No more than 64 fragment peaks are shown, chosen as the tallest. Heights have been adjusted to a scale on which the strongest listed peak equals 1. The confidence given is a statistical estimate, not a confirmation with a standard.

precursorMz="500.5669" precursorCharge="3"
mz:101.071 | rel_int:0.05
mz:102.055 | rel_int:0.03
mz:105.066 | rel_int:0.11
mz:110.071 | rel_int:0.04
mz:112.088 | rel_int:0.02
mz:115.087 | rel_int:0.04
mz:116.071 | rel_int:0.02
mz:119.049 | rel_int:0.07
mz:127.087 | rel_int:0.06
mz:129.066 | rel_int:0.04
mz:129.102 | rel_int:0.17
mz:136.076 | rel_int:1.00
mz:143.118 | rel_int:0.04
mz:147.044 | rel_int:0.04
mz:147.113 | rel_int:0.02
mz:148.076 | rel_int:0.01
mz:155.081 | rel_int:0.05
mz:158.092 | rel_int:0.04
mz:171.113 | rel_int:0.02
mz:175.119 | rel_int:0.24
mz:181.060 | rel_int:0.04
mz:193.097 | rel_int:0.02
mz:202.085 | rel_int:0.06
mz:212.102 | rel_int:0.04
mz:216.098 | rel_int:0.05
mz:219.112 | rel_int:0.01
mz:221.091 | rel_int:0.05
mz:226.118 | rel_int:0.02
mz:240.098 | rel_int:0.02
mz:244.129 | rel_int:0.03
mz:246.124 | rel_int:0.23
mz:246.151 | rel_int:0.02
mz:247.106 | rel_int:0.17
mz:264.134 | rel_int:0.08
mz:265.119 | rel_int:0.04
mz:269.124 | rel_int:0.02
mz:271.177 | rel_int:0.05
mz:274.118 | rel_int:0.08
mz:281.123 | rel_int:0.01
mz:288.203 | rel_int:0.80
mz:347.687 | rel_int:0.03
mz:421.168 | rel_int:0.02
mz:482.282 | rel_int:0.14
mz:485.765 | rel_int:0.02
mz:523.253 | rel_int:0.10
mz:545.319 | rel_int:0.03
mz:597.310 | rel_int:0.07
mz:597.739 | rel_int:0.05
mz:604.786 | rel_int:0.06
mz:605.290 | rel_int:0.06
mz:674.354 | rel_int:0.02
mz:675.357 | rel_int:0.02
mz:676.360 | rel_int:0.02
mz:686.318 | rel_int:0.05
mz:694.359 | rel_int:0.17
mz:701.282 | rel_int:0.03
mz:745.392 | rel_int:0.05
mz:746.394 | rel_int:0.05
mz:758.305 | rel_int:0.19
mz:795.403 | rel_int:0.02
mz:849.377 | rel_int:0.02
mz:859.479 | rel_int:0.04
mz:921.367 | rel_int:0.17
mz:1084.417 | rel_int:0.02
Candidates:
1. QYYGGNREEDIR (90%)
Modified residues: none
Molecular formula: C63H94N20O23
Theoretical neutral mass: 1498.6801 Da
Intensity explained: 52%
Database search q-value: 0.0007
Protein match: 2-oxoglutarate dehydrogenase, mitochondrial (PTTT1_LOCUS17809, A0A8J9X2L8)
Ions assigned: [(101.071, "a1"), (102.055, "immonium E"), (112.088, "immonium R-NH3"), (136.076, "immonium Y"), (158.092, "y1-NH3"), (175.119, "y1"), (193.097, "int YG-CO"), (221.091, "int YG"), (264.134, "a2"), (271.177, "y2-NH3"), (274.118, "b2-H2O"), (288.203, "y2"), (523.253, "y9++"), (597.739, "b10-H2O++"), (604.786, "y10++"), (605.290, "y10++ isotope"), (686.318, "y11++")]

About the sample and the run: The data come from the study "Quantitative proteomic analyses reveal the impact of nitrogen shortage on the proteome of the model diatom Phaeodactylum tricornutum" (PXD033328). Sample organism: Phaeodactylum tricornutum. Experimental condition: strain: Pt1 CCMP2561; material: cells; time: 7 days. The digest was prepared with trypsin. Peptides were fragmented with HCD and the spectra were recorded on Q Exactive HF.